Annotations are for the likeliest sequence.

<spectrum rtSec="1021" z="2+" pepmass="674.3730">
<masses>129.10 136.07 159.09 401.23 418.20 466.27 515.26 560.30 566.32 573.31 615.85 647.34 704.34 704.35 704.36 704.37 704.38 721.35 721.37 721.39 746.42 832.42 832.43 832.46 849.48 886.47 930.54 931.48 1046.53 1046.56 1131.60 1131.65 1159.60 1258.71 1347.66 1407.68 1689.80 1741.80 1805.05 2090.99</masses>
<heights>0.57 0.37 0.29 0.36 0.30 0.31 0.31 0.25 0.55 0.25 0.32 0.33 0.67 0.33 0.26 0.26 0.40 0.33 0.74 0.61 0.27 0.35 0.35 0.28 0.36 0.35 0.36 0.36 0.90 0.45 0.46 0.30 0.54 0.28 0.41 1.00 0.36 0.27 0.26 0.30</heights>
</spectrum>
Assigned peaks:
560.30: b5
704.35: b7
832.43: b8
466.27: b9++
1046.53: b10
1258.71: b12
515.26: b10-NH3++
Possible peptides:
  RAAFNSGKVDIVA: 0.90
Formula: C59H98N18O18 | Precursor error: +0.6 ppm | Matched intensity: 17% | Bond coverage: 6 of 12 | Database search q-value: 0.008 | Protein match: Glyceraldehyde-3-phosphate dehydrogenase (GAPDH, P04406) | Position in protein: 20-32 | Organism: Homo sapiens | Order not fixed by the main ion series: R1-N5, S6-G7, I11-V12

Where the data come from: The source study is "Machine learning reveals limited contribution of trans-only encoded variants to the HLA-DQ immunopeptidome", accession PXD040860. Origin (species): Homo sapiens. Conditions of this sample: run type: fraction series; strain: IHW09043; material: HLA-homozygous B lymphoblastoid cells; medium: RPMI with 15% fetal bovine serum and sodium pyruvate; extract: HLA-DQ-bound peptides (SPVL3 antibody affinity eluate); fraction: RP-HPLC fraction 19. Keep in mind that nobody digested this sample with a protease before measuring it. Recorded on TripleTOF 5600.